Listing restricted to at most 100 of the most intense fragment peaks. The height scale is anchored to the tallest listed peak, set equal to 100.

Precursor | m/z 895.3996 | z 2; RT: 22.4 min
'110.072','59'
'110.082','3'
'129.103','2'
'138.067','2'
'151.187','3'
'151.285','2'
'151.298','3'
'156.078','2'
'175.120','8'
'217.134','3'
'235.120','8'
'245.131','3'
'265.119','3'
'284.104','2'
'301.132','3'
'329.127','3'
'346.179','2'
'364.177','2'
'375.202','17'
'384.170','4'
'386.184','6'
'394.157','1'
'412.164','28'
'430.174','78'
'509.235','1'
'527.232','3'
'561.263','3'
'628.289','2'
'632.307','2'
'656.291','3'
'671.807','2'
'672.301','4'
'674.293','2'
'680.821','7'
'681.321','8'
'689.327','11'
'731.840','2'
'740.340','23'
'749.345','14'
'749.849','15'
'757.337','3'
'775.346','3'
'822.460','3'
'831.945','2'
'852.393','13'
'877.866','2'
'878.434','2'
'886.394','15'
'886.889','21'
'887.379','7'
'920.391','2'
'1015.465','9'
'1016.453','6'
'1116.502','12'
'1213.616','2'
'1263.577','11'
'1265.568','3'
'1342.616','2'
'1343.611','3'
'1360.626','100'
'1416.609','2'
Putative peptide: EYHPFTYYGAADAER
How sure: confident
Modified residues: none
Calculated mass: 1788.7744 Da
Mass error: +5.7 ppm
Explained intensity: 88%
Cleavages seen: 11 of 14
Peak annotations:
y1 175.120
y3 375.202
y5 561.263
y6 632.307
y7 689.327
y8 852.393
y9 1015.465
y10 1116.502
y11 1263.577
y12 1360.626
y12++ 680.821
y13++ 749.345
b3 430.174
b4 527.232
b5 674.293
b6 775.346
y7-NH3 672.301
y12-H2O 1342.616
y12-NH3 1343.611
y12-H2O++ 671.807
y13-H2O++ 740.340
b3-H2O 412.164
b5-H2O 656.291
b6-H2O 757.337
b7-H2O 920.391
a2 265.119
prec-H2O++ 886.394
prec-NH3++ 886.889
internal-PF-CO 217.134
internal-HP 235.120
internal-PF 245.131
internal-YH 301.132
internal-PFT 346.179
imm. H 110.072
y12++ M+1 681.321
y13++ M+1 749.849

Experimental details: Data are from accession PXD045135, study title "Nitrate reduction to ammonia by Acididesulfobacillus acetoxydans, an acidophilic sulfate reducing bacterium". Species of origin: Acididesulfobacillus acetoxydans. The sample: strain: DSM 29876; material: cells; medium: anoxic basal medium with glycerol and yeast extract; time: mid-exponential phase; treatment: sulfate as electron acceptor (20 mM sulfate). Protease for the digest: trypsin. Instrument and fragmentation method: Orbitrap Exploris 480, HCD.